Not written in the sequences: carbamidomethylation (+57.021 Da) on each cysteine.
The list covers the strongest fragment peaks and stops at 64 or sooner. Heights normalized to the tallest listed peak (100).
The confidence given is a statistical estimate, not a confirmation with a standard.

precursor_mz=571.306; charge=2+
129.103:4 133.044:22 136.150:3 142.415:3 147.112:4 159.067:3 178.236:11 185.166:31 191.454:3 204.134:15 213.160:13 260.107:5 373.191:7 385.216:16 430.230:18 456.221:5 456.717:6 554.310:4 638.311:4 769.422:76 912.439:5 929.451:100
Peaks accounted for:
  147.112 y1 +K
  204.134 y2 +G
  430.230 y4 +PE
  769.422 y7 +PNK
  385.216 y7(2+)
  929.451 y8 +C
  213.160 b2 +LV
  373.191 b3 +C
  129.103 y1-H2O
  456.221 y8-H2O(2+)
  456.717 y8-NH3(2+)
  185.166 a2
  260.107 int(VC)
  133.044 imm C(cam)
Assignment: LVCPNKPEGK [99%]
Calculated mass: 1140.5961 Da; Intensity explained: 90%; From protein: Clustered mitochondria protein homolog (LOC113499022, A0A7E5W4F5); Protein positions: 219-228; Organism: Trichoplusia ni; Order not fixed by the main ion series: L1-V2, P4-K6, P7-E8

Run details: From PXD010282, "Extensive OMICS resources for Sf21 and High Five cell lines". Species listed for the study: Spodoptera frugiperda and Trichoplusia ni. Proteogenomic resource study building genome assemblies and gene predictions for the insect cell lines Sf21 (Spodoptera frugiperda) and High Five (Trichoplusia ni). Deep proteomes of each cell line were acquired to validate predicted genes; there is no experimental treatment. The sample: strain: High Five; material: cells; extract: tryptic peptides, high pH reversed-phase prefractionated; method: MaxQuant Andromeda peak list, HCD FTMS. The protease here was trypsin. Note that fragments of known charge are reported as if singly charged.